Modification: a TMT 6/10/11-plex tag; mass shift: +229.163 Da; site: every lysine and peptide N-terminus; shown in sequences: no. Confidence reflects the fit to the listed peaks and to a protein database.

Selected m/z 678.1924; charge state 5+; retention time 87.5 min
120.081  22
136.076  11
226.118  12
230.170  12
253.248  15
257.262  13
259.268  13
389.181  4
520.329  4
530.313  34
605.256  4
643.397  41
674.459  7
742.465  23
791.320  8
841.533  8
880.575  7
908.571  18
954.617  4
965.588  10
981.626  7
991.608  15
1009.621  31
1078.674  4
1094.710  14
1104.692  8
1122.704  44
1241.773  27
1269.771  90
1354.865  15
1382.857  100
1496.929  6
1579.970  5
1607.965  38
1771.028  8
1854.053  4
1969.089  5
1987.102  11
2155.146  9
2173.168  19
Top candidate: SKPHTLFLPQYTDADFILVVLN[-17.0265]GK
How sure: 0.75
Alternatives: none close
Peak identities: [(120.081, "imm F"), (136.076, "imm Y"), (226.118, "PQ internal"), (230.170, "cleaved tag"), (389.181, "PQY internal"), (530.313, "y3"), (605.256, "PQYTD internal"), (643.397, "y4"), (674.459, "b2"), (742.465, "y5"), (841.533, "y6"), (880.575, "a4"), (908.571, "b4"), (954.617, "y7"), (981.626, "a5"), (991.608, "b5-H2O"), (1009.621, "b5"), (1094.710, "a6"), (1104.692, "b6-H2O"), (1122.704, "b6"), (1241.773, "a7"), (1269.771, "b7"), (1354.865, "a8"), (1382.857, "b8"), (1579.970, "a10"), (1607.965, "b10"), (1771.028, "b11"), (1854.053, "b12-H2O"), (1969.089, "b13-H2O"), (1987.102, "b13"), (2155.146, "b15-H2O"), (2173.168, "b15")]

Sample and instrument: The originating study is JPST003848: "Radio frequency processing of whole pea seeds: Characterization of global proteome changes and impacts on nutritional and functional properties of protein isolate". Sample organism: Lathyrus oleraceus subsp. oleraceus. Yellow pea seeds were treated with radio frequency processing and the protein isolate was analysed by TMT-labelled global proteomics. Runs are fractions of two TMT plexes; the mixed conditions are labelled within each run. The sample: material: seed protein isolate. The digestion used trypsin. MS instrument: Q Exactive.